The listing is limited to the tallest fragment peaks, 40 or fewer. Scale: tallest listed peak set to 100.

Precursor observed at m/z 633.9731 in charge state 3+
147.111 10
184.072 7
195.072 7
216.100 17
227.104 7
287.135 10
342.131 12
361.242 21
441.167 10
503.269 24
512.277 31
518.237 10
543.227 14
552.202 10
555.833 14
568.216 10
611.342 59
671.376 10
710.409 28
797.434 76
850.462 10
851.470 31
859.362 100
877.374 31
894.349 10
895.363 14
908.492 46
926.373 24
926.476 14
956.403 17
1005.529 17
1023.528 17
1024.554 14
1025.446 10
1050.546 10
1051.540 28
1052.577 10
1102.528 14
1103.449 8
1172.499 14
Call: ESYRPEDPESVYSTIK, 90%
Theoretical neutral mass: 1898.8898 Da; Mass error: +4.0 ppm; Matched intensity: 59%; Bonds covered: 7 of 15; From protein: Proteasome activator subunit like (CEY00_Acc26002, A0A2R6PQA5); Precursor neutral mass: 1898.897 Da
Peak labels: y1 at 147.111; y3 at 361.242; y9-18^2 at 503.269; y9^2 at 512.277; b4-18 at 518.237; b9-18^2 at 543.227; y5 at 611.342; y6 at 710.409; y7 at 797.434; b7-18 at 859.362; b7 at 877.374; y8 at 926.476; b8-18 at 956.403; y9-18 at 1005.529; y9 at 1023.528; b9 at 1103.449; b10-18 at 1172.499

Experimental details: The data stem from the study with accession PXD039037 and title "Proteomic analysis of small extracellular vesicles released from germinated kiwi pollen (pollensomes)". The sample comes from Actinidia chinensis. Sample conditions: material: extracellular vesicles from pollen; treatment: germinated pollen; medium: germination medium (10% sucrose, boric acid, calcium nitrate). Proteins were proteolysed with trypsin. Spectra from TripleTOF 6600.